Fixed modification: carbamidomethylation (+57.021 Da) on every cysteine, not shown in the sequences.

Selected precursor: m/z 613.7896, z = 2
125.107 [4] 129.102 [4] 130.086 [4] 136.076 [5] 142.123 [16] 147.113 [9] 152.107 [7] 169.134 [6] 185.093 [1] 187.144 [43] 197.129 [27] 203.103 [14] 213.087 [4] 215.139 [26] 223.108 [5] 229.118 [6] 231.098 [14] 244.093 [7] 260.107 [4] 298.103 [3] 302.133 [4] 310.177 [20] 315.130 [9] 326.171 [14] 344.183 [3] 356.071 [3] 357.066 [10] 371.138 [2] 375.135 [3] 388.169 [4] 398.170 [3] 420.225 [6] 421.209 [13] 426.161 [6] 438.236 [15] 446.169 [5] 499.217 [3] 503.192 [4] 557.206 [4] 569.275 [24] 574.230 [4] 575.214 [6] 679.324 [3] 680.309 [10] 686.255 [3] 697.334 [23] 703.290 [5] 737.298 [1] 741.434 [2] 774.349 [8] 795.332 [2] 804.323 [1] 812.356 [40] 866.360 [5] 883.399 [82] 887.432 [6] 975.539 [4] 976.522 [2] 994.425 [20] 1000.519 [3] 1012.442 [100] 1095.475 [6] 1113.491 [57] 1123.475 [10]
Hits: {"LTEADQMQYK": 0.99}
PTMs: none; Elemental formula: C52H83N13O19S; Theoretical neutral mass: 1225.5649 Da; Error: -0.2 ppm; Share of listed intensity explained: 81%; Bond coverage: 9 of 9; Observed mass: 1225.565 Da; Order taken from the database: none
Annotation:
- y8, 1012.44
- y7, 883.40
- y9, 1113.49
- a2, 187.14
- y6, 812.36
- b2-H2O, 197.13
- b2, 215.14
- y4, 569.28
- y5, 697.33
- y8-H2O, 994.43
- y2, 310.18
- y3, 438.24
- int. TE, 231.10
- b3-H2O, 326.17
- int. TE-CO, 203.10
- y3-NH3, 421.21
- y5-NH3, 680.31
- int. ADQ, 315.13
- y1, 147.11
- int. DQ, 244.09
- y3-H2O, 420.23
- y9-H2O, 1095.48
- int. ADQM, 446.17
- immonium Y, 136.08
- int. TEA, 302.13
- y1-NH3, 130.09
- y1-H2O, 129.10
- int. TE-H2O, 213.09
- int. QM, 260.11
- int. DQMQ, 503.19
- int. DQM, 375.14
- b3, 344.18
- y6-NH3 2+, 398.17
- y6-NH3, 795.33

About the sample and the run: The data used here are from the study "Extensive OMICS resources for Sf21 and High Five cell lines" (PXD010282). Species in the dataset: Spodoptera frugiperda and Trichoplusia ni. Conditions of this sample: strain: High Five; material: cells; extract: tryptic peptides, high pH reversed-phase prefractionated; method: MaxQuant Andromeda peak list, HCD FTMS. Proteolysis was carried out with trypsin. Processing: isotope clusters collapsed and converted to charge 1; other peaks left as measured.